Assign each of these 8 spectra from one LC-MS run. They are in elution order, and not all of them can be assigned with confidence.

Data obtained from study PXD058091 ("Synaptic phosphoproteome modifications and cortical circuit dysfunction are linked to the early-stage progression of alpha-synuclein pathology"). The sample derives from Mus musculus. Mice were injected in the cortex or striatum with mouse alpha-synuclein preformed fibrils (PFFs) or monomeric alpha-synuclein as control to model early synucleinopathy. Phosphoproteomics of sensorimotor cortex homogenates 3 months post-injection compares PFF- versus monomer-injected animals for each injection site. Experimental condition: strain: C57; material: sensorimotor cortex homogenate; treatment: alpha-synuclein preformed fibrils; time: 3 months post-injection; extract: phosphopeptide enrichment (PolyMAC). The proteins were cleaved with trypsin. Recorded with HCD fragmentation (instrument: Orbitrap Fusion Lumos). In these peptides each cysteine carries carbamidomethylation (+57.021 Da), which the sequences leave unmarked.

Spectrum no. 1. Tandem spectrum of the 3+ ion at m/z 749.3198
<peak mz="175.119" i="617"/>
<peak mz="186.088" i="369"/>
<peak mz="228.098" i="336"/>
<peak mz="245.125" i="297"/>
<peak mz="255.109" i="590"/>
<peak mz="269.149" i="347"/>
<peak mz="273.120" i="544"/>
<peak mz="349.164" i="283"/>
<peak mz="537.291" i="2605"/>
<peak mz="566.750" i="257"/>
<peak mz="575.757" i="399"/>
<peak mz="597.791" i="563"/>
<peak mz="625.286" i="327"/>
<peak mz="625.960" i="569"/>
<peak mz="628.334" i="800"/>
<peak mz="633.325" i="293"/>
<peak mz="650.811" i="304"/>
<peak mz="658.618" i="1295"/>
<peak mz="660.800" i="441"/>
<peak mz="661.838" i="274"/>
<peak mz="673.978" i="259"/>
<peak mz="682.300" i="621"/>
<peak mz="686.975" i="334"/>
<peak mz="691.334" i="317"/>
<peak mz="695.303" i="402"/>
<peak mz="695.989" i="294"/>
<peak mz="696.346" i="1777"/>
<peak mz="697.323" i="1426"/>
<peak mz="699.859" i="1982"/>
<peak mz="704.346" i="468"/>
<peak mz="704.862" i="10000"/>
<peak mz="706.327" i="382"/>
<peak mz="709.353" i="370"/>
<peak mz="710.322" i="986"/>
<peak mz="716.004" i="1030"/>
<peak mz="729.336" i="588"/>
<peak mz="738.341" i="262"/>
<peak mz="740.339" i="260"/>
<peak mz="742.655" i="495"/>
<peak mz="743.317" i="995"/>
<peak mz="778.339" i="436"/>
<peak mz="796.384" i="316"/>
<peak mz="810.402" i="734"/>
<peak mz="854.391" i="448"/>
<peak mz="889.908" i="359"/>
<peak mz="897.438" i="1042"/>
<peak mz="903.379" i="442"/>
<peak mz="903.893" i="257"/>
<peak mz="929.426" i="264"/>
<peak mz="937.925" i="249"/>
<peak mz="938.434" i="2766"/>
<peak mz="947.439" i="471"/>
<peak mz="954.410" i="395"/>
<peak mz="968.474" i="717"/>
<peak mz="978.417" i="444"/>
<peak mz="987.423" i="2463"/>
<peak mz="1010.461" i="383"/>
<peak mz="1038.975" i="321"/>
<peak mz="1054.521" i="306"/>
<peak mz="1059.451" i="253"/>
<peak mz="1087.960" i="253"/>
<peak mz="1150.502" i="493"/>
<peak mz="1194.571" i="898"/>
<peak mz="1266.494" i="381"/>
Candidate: AGGSPASYHGS[+79.9663]PEASLCPQHR
Confidence: 90%
Fragment assignments: 175.119 -> y1, 186.088 -> b3, 245.125 -> a4, 255.109 -> b4-H2O, 269.149 -> y4++, 273.120 -> b4, 349.164 -> y5++, 537.291 -> y4, 597.791 -> y10++, 697.323 -> y5, 729.336 -> y13-H3PO4++, 743.317 -> precursor-H2O+++, 810.402 -> y6, 854.391 -> y15-H3PO4++, 889.908 -> y16-H3PO4++, 897.438 -> y7, 903.379 -> y15++, 938.434 -> y17-H3PO4++, 954.410 -> b11-H3PO4, 968.474 -> y8, 978.417 -> y17-H2O++, 987.423 -> y17++, 1010.461 -> y19-H3PO4++, 1038.975 -> y20-H3PO4++, 1059.451 -> y19++, 1087.960 -> y20++, 1194.571 -> y10

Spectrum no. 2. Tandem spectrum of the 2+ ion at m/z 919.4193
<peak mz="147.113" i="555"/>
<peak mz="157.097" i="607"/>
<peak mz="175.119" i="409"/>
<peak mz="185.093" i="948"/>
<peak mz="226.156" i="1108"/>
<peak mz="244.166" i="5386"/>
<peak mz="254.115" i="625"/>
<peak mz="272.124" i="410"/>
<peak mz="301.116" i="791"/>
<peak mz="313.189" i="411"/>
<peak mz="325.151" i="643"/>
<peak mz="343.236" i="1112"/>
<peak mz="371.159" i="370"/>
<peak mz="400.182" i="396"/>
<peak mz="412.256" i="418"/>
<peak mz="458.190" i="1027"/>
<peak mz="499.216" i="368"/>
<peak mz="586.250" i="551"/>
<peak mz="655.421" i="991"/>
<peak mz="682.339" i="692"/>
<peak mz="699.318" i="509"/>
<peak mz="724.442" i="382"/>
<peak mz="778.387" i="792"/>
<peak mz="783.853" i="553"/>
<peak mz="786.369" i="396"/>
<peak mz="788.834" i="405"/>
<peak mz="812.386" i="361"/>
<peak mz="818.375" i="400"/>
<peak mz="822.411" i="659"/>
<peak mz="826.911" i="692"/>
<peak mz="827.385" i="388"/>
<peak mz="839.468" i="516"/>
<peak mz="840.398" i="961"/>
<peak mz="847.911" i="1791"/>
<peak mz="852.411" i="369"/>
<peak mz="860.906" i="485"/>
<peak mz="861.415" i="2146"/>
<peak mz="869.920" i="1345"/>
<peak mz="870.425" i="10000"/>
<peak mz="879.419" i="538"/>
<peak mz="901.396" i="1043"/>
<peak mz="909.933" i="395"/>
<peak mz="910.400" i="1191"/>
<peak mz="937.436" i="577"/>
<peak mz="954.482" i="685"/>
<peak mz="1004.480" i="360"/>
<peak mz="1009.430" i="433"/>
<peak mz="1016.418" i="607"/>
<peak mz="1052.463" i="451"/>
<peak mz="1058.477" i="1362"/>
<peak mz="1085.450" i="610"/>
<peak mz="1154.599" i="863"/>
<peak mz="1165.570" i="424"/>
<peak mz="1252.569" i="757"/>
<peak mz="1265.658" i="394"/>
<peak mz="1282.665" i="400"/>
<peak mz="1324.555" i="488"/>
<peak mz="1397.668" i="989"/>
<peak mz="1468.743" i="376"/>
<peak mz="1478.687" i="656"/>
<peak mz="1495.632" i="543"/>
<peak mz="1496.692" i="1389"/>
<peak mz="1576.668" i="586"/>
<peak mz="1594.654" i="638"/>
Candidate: SPSADQSLDDS[+79.9663]PSKVPK
Confidence: 95%
Fragment assignments: 147.113 -> y1, 157.097 -> a2, 185.093 -> b2, 226.156 -> y2-H2O, 244.166 -> y2, 254.115 -> b3-H2O, 272.124 -> b3, 313.189 -> PSK internal, 325.151 -> b4-H2O, 343.236 -> y3, 371.159 -> PSAD internal, 412.256 -> PSKV internal, 458.190 -> b5, 499.216 -> PSADQ internal, 586.250 -> b6, 655.421 -> y6, 699.318 -> b14-H3PO4++, 724.442 -> y7-H3PO4, 778.387 -> y15-H3PO4++, 783.853 -> y14++, 786.369 -> b8, 788.834 -> b15-H2O++, 818.375 -> y15-H2O++, 822.411 -> y7, 826.911 -> y16-H3PO4++, 827.385 -> y15++, 839.468 -> y8-H3PO4, 870.425 -> precursor-H3PO4++, 901.396 -> b9, 910.400 -> precursor-H2O++, 937.436 -> y8, 954.482 -> y9-H3PO4, 1016.418 -> b10, 1052.463 -> y9, 1085.450 -> b11-H3PO4, 1154.599 -> y11-H3PO4, 1165.570 -> y10, 1252.569 -> y11, 1282.665 -> y12-H3PO4, 1397.668 -> y13-H3PO4, 1468.743 -> y14-H3PO4, 1496.692 -> b15-H3PO4, 1576.668 -> b15-H2O, 1594.654 -> b15

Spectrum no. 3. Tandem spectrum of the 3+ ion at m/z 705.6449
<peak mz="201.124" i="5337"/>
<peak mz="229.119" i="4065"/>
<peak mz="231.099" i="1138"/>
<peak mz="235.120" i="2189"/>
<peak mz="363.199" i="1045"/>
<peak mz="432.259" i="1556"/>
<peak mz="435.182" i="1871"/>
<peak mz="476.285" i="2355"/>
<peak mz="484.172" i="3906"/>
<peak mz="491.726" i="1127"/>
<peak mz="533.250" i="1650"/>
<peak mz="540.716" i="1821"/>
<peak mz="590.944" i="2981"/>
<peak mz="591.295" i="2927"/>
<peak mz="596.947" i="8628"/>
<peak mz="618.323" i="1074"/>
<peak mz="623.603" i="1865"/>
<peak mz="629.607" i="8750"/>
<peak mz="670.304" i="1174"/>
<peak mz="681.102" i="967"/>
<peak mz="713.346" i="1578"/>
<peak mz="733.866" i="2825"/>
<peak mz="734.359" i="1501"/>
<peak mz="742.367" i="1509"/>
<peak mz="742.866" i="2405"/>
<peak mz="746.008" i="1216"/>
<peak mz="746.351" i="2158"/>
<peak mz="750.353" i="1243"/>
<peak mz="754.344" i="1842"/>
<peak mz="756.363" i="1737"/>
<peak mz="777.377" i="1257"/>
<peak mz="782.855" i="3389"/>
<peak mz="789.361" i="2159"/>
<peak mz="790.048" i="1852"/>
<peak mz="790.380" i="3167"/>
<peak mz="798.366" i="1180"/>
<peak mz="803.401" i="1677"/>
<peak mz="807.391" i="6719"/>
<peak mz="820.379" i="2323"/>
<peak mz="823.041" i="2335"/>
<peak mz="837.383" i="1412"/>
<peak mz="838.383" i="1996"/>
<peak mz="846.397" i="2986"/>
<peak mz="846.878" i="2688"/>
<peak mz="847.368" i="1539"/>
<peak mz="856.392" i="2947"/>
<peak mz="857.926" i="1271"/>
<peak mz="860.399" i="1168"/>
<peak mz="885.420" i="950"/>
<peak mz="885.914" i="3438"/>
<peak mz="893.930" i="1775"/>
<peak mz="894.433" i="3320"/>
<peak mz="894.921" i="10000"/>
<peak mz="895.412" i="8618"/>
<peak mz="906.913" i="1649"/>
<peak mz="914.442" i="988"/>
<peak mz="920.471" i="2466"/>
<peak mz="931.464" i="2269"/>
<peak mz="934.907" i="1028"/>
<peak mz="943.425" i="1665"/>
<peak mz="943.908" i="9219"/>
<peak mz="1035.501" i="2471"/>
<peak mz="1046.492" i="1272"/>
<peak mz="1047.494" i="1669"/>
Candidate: VEPPHSS[+79.9663]HEDLTDDLSTR
Confidence: 45%
Other possibilities: VEPPHS[+79.9663]SHEDLTDDLSTR 40%
Fragment assignments (first sequence): 201.124 -> a2, 229.119 -> b2, 363.199 -> y3, 476.285 -> y4, 491.726 -> b9-H3PO4++, 540.716 -> b9++, 629.607 -> y16+++, 807.391 -> y7, 846.397 -> y15-H3PO4++, 894.921 -> y16-H3PO4++, 920.471 -> y8, 934.907 -> y16-H2O++, 943.908 -> y16++, 1035.501 -> y9

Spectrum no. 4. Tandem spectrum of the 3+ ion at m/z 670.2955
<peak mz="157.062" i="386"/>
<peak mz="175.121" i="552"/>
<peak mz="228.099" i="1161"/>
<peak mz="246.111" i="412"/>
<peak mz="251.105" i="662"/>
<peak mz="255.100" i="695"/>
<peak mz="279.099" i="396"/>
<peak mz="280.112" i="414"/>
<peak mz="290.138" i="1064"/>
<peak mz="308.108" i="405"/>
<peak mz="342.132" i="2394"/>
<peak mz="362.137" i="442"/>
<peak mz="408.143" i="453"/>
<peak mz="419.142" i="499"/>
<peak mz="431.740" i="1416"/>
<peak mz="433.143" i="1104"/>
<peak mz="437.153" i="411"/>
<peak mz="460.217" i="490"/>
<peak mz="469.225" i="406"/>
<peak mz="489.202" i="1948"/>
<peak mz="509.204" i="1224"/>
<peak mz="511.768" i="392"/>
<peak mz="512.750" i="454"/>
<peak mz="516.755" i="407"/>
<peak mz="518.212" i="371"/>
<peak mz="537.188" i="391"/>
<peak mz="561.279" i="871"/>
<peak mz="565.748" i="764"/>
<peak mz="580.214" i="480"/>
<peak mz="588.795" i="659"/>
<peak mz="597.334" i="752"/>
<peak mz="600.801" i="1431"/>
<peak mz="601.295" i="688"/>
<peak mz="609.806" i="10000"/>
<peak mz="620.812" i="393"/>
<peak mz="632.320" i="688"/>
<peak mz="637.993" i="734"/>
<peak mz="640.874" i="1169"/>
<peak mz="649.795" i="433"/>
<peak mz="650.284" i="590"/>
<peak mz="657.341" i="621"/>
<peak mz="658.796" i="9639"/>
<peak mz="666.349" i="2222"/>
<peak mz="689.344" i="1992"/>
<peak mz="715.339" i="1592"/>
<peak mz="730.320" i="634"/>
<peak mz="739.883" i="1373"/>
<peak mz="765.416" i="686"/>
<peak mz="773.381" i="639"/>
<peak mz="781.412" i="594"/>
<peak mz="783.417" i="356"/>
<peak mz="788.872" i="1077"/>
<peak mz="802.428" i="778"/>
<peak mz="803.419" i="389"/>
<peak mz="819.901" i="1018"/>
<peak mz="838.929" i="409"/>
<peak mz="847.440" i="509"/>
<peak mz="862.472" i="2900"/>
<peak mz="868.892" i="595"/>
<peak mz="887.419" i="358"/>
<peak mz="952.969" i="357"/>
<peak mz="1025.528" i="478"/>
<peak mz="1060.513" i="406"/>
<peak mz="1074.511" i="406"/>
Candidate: [+42.0106]-TECFLPPSSS[+79.9663]PSEHRR
Confidence: 50%
Other possibilities: [+42.0106]-TECFLPPS[+79.9663]SSPSEHRR 30%; [+42.0106]-TECFLPPSS[+79.9663]SPSEHRR 20%
Fragment assignments (first sequence): 175.121 -> y1, 255.100 -> b2-H2O, 280.112 -> CF-CO internal, 308.108 -> CF internal, 419.142 -> ECF-H2O internal, 433.143 -> b3, 437.153 -> ECF internal, 512.750 -> y9-H3PO4++, 561.279 -> y10-H3PO4++, 580.214 -> b4, 597.334 -> y4, 609.806 -> y11-H3PO4++, 649.795 -> y11-H2O++, 650.284 -> y11-NH3++, 658.796 -> y11++, 666.349 -> y5-H2O, 715.339 -> y12++, 739.883 -> y13-H3PO4++, 781.412 -> y6, 788.872 -> y13++, 819.901 -> y14-H3PO4++, 868.892 -> y14++

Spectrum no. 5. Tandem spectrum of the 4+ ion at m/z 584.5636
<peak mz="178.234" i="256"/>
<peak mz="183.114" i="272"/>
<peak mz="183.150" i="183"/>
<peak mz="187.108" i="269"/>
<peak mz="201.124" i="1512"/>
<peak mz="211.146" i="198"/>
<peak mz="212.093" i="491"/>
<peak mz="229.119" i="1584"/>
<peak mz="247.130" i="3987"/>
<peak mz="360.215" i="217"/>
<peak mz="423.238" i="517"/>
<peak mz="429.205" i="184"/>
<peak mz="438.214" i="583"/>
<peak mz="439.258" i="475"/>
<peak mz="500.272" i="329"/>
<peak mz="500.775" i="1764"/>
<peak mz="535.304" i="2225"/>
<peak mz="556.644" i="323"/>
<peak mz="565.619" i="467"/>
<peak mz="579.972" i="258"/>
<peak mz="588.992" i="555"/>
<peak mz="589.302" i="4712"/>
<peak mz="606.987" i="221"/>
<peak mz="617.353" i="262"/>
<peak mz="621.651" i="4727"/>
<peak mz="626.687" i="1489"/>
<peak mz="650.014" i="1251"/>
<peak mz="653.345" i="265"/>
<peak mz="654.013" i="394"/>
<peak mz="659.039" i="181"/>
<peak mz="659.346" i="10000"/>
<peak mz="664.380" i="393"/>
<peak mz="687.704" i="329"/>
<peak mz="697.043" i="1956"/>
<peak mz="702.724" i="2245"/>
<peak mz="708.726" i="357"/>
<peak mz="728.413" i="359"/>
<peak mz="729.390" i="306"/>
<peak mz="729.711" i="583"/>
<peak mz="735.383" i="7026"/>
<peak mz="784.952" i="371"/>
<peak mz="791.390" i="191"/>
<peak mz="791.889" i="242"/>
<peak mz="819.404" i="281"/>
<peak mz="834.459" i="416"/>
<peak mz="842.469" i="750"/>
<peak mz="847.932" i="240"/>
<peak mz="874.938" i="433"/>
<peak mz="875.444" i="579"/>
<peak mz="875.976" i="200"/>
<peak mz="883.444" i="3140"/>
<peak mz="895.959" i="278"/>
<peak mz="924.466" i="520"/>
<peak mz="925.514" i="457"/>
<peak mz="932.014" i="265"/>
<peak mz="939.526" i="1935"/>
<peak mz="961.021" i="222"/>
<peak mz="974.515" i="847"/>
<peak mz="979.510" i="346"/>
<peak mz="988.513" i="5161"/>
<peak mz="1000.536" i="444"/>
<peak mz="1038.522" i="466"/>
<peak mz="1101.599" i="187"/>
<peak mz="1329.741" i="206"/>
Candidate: KGPAS[+79.9663]PTRPAAPRPTEAPLLDL
Confidence: 85%
Fragment assignments: 183.150 -> PL-CO internal, 211.146 -> PL internal, 229.119 -> y2-H2O, 247.130 -> y2, 360.215 -> y3, 423.238 -> b5-H3PO4, 429.205 -> b8-H2O++, 438.214 -> b8++, 439.258 -> PLLD internal, 565.619 -> b16+++, 589.302 -> b17+++, 621.651 -> b18+++, 659.346 -> b19+++, 697.043 -> b20+++, 735.383 -> b21+++, 834.459 -> b17-H3PO4++, 847.932 -> b16++, 874.938 -> b17-NH3++, 875.444 -> b17-NH3++ isotope, 883.444 -> b17++, 939.526 -> b19-H3PO4++, 979.510 -> b19-H2O++, 988.513 -> b19++

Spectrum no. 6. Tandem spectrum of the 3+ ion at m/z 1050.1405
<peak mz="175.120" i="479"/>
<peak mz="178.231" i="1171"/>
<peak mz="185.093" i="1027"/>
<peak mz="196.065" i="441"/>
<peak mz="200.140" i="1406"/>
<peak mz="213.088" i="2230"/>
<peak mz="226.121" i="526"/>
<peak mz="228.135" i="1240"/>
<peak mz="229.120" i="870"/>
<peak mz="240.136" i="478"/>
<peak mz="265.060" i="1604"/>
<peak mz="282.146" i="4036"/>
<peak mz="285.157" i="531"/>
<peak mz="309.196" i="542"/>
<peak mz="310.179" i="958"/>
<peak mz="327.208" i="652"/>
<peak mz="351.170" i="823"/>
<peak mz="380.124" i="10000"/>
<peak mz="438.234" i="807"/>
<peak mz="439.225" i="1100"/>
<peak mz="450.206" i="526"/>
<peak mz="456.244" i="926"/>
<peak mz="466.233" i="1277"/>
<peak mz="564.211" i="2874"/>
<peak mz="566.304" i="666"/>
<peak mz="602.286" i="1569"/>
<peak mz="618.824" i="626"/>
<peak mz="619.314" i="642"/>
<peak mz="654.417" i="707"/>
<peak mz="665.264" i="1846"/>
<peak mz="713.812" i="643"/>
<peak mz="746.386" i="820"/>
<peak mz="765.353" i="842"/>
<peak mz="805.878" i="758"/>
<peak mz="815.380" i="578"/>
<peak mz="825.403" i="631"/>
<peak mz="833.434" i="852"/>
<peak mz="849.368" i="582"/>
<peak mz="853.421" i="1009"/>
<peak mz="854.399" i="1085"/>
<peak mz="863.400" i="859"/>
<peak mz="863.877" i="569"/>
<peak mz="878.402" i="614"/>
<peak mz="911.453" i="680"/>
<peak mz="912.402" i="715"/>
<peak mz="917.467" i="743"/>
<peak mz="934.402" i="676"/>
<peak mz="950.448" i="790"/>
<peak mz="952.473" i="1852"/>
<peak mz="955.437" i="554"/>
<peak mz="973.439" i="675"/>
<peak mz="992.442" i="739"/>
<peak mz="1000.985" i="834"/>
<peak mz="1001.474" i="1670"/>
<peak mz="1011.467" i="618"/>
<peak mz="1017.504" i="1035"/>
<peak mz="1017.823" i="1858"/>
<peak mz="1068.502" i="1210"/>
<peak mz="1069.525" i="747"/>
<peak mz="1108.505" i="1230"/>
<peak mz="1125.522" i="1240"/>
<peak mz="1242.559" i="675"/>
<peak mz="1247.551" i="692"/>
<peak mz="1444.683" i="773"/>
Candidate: QVVEYYASQGISPGAPRPST[+79.9663]PAM[+15.9949]TPSPS[+79.9663]P
Confidence: 40%
Other possibilities: QVVEYYASQGIS[+79.9663]PGAPRPSTPAM[+15.9949]TPSPS[+79.9663]P 25%; QVVEYYASQGISPGAPRPS[+79.9663]TPAM[+15.9949]TPSPS[+79.9663]P 15%; QVVEYYASQGISPGAPRPSTPAM[+15.9949]T[+79.9663]PSPS[+79.9663]P 5%
Fragment assignments (first sequence): 185.093 -> y2-H3PO4, 200.140 -> a2, 226.121 -> PGA internal, 228.135 -> b2, 229.120 -> VE internal, 265.060 -> y2-H2O, 282.146 -> y3-H3PO4, 309.196 -> b3-H2O, 310.179 -> b3-NH3, 327.208 -> b3, 380.124 -> y3, 438.234 -> b4-H2O, 439.225 -> b4-NH3, 456.244 -> b4, 466.233 -> y5-H3PO4, 564.211 -> y5, 602.286 -> b5-NH3, 619.314 -> b5, 665.264 -> y6, 765.353 -> b6-NH3, 853.421 -> b7, 863.400 -> y17-H3PO4++, 1068.502 -> b9, 1108.505 -> b10-NH3, 1125.522 -> b10, 1242.559 -> b23++

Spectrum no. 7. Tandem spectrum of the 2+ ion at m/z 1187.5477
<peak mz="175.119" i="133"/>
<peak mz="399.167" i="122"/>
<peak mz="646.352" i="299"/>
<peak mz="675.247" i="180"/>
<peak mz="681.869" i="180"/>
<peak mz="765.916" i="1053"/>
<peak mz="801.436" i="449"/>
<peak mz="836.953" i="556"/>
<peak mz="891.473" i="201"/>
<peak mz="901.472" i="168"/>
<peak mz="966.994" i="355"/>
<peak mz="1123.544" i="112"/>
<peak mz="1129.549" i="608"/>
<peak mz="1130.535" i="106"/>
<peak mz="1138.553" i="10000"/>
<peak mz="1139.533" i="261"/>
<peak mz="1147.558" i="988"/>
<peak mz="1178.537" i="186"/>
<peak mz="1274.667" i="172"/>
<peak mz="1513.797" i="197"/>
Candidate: [-17.0265]-QYS[+79.9663]MEAAPAAPFRPSQGFLSR
Confidence: 90%
Fragment assignments: 175.119 -> y1, 646.352 -> y11++, 675.247 -> b6-H3PO4, 681.869 -> y12++, 765.916 -> y14++, 801.436 -> y15++, 836.953 -> y16++, 891.473 -> y8, 901.472 -> y17++, 966.994 -> y18++, 1138.553 -> precursor-H3PO4++, 1178.537 -> precursor-H2O++, 1274.667 -> y11-NH3, 1513.797 -> y14-NH3

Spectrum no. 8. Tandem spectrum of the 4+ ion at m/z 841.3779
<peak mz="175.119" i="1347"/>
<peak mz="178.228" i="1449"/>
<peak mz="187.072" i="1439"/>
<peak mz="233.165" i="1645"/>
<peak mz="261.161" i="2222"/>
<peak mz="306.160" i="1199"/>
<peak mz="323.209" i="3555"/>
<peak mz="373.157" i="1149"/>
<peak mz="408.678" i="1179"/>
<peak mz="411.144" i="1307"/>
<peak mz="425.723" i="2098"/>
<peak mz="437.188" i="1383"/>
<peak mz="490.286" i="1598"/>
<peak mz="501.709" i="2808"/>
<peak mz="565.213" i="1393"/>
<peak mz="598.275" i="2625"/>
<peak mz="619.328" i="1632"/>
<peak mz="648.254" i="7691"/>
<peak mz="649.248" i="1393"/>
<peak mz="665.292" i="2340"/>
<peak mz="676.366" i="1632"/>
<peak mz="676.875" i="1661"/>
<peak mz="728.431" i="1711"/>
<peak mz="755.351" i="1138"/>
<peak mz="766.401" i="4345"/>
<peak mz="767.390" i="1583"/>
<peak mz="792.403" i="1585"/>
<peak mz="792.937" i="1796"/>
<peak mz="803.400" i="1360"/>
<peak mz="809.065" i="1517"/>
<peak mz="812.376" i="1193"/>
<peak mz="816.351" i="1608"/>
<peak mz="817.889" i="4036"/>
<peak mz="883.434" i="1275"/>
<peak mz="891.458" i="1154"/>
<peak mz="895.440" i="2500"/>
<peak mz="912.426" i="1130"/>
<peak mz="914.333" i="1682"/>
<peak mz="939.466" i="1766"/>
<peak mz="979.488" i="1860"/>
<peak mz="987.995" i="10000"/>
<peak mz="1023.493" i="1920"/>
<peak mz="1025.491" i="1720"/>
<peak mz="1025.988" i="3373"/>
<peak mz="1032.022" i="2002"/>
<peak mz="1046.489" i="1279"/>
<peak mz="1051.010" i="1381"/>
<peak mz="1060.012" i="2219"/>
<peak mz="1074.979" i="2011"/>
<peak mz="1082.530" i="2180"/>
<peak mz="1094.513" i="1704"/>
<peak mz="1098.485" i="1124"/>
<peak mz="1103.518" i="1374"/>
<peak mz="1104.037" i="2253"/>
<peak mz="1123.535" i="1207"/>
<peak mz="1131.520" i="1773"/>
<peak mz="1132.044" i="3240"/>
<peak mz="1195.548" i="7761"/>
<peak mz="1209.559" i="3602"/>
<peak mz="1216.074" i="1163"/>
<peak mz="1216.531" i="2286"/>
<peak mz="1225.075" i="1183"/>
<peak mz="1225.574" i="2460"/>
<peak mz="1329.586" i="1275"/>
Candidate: S[+79.9663]RSPGT[+79.9663]PAGEGSGSPPKW[+15.9949]QIGEQEFEALMR
Confidence: 95%
Fragment assignments: 175.119 -> y1, 187.072 -> GE internal, 306.160 -> y2, 323.209 -> PPK internal, 373.157 -> b7-H3PO4++, 408.678 -> b8-H3PO4++, 411.144 -> b3, 437.188 -> b9-H3PO4++, 490.286 -> y4, 501.709 -> b10-H3PO4++, 565.213 -> b5, 619.328 -> y5, 648.254 -> b6-H3PO4, 766.401 -> y6, 816.351 -> b8-H3PO4, 817.889 -> y13-H2O++, 895.440 -> y7, 914.333 -> b8, 939.466 -> y15++, 979.488 -> y16-NH3++, 987.995 -> y16++, 1023.493 -> y8, 1051.010 -> y18-H2O++, 1060.012 -> y18++, 1094.513 -> y19-H2O++, 1103.518 -> y19++, 1123.535 -> y20-NH3++, 1132.044 -> y20++, 1209.559 -> y10, 1216.074 -> y22-H2O++, 1225.075 -> y22++, 1225.574 -> y22++ isotope